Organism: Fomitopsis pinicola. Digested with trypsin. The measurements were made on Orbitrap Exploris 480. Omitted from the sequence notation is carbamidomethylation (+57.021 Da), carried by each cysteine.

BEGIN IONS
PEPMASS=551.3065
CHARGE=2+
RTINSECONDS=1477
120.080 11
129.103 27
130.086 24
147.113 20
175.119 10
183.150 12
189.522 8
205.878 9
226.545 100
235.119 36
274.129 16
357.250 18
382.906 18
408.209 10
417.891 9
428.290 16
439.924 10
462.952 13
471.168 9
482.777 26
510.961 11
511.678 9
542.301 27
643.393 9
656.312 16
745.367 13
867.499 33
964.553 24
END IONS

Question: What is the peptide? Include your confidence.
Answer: HPGGPLDAPLK
Chance of being right: 0.99

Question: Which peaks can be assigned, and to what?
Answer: y1-H2O = 129.103 | y1-NH3 = 130.086 | y1 = 147.113 | b2 = 235.119 | b3-H2O = 274.129 | y3 = 357.250 | y4 = 428.290 | y10^2+ = 482.777 | p-H2O^2+ = 542.301 | b7-H2O = 656.312 | b8 = 745.367 | y9 = 867.499 | y10 = 964.553

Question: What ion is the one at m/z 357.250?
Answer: Assignment for m/z 357.250: y3, i.e. the last 3 residues (PLK), charge 1+.

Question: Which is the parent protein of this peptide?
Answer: NADP-dependent oxidoreductase domain-containing protein (FOMPIDRAFT_1029351, S8FLJ3, Fomitopsis schrenkii), residues 195 to 205.